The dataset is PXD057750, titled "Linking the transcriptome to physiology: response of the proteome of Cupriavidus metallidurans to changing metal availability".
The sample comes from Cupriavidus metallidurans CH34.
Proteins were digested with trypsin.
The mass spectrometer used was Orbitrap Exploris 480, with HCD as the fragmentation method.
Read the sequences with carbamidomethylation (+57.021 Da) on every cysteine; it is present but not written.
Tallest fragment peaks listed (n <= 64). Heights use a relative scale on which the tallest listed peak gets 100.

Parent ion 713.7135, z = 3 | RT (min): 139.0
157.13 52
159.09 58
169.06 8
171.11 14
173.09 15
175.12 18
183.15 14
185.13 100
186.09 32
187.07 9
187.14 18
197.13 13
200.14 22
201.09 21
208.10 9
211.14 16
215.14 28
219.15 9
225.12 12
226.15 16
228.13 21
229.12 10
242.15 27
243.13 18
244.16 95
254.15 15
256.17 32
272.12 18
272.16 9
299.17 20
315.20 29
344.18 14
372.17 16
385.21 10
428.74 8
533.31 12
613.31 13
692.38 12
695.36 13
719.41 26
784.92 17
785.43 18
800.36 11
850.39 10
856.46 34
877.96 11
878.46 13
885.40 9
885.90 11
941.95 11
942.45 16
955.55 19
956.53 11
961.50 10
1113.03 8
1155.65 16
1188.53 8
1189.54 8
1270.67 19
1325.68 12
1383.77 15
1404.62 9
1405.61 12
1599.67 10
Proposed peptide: IAAEWGQLDSLVHSVAFAPK
Confidence: 0.99
Alternative assignments: none close
Modifications: none | Molecular formula: C99H151N25O28 | Calculated mass: 2138.1160 Da | Share of listed intensity explained: 64% | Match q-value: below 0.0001 | From protein: Enoyl-[acyl-carrier-protein] reductase [NADH] (fabI, Q1LQX5) | Location: 83-102 | Neutral mass: 2138.119 Da
Annotated peaks:
a2 157.13
imm. W 159.09
int VA 171.11
int AE-CO 173.09
b2 185.13
int GQ 186.09
int AE 201.09
y2-H2O 226.15
int LD 229.12
int QL 242.15
y2 244.16
b3 256.17
int AAE 272.12
int GQL 299.17
y3 315.20
int WGQ 372.17
b4 385.21
y8 2+ 428.74
y5 533.31
y13 2+ 692.38
y7 719.41
y15 2+ 784.92
y15 2+ isotope 785.43
y8 856.46
y16 2+ 877.96
y16 2+ isotope 878.46
y9 955.55
y11 1155.65
y12 1270.67
y13 1383.77